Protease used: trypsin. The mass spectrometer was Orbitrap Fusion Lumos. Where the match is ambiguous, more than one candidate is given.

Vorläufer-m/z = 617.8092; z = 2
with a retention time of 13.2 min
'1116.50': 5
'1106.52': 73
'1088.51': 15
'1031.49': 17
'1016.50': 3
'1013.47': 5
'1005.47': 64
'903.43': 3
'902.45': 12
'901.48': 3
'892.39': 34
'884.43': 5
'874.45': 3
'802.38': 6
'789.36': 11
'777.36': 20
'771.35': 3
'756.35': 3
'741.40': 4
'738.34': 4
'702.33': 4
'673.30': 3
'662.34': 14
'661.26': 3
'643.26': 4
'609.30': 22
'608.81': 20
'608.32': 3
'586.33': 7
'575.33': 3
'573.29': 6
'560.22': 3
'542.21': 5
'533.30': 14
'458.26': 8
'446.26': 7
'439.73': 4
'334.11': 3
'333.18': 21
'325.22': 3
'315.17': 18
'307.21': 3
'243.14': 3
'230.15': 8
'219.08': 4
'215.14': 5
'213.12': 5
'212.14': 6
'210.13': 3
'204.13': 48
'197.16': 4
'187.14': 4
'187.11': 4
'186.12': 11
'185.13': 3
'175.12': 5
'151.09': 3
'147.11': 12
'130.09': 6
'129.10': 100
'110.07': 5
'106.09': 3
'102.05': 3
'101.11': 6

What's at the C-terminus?
That is lysine (K).

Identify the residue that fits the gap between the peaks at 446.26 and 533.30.
Difference 87.04, in line with serine (S) (residue mass 87.03).

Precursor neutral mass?
A neutral mass of 1233.604 Da follows from (m/z − 1.00728) × 2.

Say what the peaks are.
y1-H2O (129.10); y10 (1106.52); y9 (1005.47); y2 (204.13); y8 (892.39); p-NH3^2 (609.30); y3 (333.18); p-H2O^2 (608.81); y7 (777.36); y3-H2O (315.17); b9 (1031.49); b10 (1088.51); y6 (662.34); y5 (533.30); b8 (902.45); y1 (147.11); y2-H2O (186.12); b7 (789.36); b2 (230.15); b4 (458.26); y4 (446.26); a1 (101.11); b5 (573.29); b2-H2O (212.14); y1-NH3 (130.09); b2-NH3 (213.12); b9-H2O (1013.47); b8-H2O (884.43); internal TL (215.14); y2-NH3 (187.11); internal TL-CO (187.14); b6 (702.33); immonium E (102.05); internal IE (243.14); a8 (874.45); b3-H2O (325.22); b7-H2O (771.35)

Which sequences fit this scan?
1. KTLDDESIEGK | 0.99

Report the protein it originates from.
LPS-assembly lipoprotein LptE (lptE, Q9KTE8), residues 180 to 190.

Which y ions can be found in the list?
y1, y2, y3, y4, y5, y6, y7, y8, y9 and y10.

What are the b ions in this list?
b2, b4, b5, b6, b7, b8, b9 and b10.